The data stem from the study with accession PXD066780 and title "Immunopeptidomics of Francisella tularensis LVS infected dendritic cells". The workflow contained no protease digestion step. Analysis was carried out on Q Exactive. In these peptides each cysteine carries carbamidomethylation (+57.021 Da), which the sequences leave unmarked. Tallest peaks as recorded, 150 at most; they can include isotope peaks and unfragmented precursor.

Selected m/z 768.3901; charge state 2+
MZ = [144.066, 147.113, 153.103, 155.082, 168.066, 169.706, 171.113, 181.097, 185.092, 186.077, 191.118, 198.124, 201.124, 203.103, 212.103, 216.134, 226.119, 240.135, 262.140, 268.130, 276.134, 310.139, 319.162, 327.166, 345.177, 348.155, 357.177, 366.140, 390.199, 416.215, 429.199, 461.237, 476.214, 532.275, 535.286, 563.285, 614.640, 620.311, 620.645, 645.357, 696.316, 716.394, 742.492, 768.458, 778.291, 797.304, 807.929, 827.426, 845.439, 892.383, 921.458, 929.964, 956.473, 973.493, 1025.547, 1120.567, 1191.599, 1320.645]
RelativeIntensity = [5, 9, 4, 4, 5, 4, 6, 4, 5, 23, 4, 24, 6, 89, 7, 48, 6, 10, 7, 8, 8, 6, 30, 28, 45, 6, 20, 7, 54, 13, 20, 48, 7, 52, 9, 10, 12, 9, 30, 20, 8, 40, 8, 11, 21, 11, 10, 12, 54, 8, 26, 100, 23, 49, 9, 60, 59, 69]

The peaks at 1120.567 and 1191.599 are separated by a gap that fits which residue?
With a residue mass of 71.037, alanine (A) matches the gap of 71.032.

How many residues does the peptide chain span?
The peptide has 15 residues.

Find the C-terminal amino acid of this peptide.
K, lysine.

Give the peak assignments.
y1 147.113
y2 262.140
y3 319.162
y4 390.199
y5 461.237
y6 532.275
y7 645.357
y8 716.394
y9 845.439
y10 973.493
y11 1120.567
y12 1191.599
y13 1320.645
b2 216.134
b3 345.177
b4 416.215
b5 563.285
y9-H2O 827.426
y10-NH3 956.473
b2-H2O 198.124
b3-H2O 327.166
a5 535.286
internal-FQ 276.134
internal-EAF 348.155
internal-EAFQ 476.214

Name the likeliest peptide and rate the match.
{"SKEAFQEALAAAGDK": "99%"}